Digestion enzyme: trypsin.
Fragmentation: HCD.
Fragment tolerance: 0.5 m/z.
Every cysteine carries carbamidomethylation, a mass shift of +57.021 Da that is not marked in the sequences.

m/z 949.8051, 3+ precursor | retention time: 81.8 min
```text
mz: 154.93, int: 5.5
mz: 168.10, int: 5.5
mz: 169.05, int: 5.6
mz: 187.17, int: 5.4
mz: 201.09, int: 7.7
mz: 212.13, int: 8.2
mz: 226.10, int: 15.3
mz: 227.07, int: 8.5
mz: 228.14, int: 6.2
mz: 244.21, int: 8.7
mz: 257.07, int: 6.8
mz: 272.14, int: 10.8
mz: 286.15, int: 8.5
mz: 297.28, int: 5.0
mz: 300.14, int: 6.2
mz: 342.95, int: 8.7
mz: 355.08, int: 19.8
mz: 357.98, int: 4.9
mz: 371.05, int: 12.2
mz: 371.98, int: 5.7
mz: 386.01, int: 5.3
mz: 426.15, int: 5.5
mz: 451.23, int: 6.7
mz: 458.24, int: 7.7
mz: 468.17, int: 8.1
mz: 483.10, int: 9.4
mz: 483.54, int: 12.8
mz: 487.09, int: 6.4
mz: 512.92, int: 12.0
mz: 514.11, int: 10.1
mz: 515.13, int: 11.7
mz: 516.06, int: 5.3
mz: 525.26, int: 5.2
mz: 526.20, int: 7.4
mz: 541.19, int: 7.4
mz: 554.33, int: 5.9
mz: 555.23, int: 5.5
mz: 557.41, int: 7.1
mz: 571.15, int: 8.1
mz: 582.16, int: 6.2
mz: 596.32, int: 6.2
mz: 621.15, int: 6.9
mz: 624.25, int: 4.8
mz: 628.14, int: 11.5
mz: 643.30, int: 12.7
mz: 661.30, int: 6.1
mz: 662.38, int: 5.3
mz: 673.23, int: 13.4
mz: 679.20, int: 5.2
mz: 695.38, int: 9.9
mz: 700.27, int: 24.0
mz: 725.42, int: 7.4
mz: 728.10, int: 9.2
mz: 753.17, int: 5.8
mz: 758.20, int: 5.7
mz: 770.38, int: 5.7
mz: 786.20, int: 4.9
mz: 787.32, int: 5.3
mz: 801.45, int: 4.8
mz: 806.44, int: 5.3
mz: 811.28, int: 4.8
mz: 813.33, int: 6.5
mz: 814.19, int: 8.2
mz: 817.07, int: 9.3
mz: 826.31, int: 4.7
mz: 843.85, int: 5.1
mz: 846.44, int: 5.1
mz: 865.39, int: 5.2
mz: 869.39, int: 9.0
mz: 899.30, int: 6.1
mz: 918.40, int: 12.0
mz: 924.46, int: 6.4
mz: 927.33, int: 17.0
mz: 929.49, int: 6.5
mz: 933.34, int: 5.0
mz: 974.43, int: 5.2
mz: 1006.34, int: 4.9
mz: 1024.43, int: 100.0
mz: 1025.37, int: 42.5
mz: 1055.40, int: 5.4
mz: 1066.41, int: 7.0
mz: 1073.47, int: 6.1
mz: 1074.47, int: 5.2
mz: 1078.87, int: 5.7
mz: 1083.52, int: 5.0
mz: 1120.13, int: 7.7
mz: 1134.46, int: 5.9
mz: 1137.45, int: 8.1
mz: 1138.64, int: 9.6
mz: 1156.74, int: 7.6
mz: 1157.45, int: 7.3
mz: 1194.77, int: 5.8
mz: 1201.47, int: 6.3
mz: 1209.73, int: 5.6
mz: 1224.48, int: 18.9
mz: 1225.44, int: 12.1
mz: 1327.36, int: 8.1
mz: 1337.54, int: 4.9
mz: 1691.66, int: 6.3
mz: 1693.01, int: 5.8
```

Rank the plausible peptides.
IDGAVGCIPLCPQELSLPNLGCPNPR, 99%

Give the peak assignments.
mz,ion
201.09,a2
272.14,y2
286.15,b3
386.01,y3
483.10,y4
512.92,y9²⁺ or b6
643.30,y5
673.23,b7
700.27,y6
786.20,b8
813.33,y7
846.44,y15²⁺
865.39,b9-H2O
927.33,y8
1024.43,y9
1025.37,y9 isotope
1137.45,y10
1224.48,y11
1225.44,y11 isotope
1337.54,y12
1691.66,y15